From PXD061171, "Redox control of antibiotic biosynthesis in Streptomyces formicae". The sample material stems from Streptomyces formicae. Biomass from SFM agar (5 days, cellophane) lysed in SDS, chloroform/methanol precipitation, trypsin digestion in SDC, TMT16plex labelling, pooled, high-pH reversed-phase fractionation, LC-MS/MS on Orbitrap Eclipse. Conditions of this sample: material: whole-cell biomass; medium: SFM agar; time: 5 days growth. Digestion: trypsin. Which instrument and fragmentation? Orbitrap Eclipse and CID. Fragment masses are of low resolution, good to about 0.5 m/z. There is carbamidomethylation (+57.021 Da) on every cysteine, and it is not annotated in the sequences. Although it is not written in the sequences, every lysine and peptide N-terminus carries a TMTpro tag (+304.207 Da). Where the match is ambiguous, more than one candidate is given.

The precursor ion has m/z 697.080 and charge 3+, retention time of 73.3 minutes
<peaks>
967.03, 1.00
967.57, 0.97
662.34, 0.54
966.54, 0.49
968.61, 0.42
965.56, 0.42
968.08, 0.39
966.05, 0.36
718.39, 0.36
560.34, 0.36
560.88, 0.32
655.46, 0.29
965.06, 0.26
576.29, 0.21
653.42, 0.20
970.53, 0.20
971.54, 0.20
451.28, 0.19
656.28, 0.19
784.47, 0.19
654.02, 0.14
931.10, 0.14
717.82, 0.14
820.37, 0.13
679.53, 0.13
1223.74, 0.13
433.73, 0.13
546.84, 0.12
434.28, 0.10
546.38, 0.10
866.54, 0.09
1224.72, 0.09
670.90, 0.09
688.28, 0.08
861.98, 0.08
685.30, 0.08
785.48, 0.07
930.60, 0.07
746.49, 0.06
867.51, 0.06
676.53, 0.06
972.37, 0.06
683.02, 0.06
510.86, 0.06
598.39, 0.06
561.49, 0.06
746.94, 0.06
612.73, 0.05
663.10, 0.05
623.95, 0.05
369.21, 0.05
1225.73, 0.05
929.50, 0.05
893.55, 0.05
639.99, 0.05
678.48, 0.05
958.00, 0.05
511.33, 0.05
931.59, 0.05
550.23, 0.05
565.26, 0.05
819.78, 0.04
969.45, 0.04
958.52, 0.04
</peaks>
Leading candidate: KEPGVWEGFK 99%
Calculated monoisotopic mass: 2088.2189 Da; Matched intensity: 25%; Bond coverage: 7 of 9; Source protein: Large-conductance mechanosensitive channel (mscL, A0A291Q9N5); Species: Streptomyces formicae
Fragment annotation: {"b2^2": 433.73, "y1": 451.28, "b4^2": 510.86, "b5^2": 560.34, "y2": 598.39, "b6^2": 653.42, "y3": 655.46, "b7^2": 718.39, "b8^2": 746.49, "y4": 784.47, "y4 M+1": 785.48, "b9^2": 820.37, "b2": 866.54, "b2 M+1": 867.51, "y5": 970.53, "y8": 1223.74, "y8 M+1": 1224.72}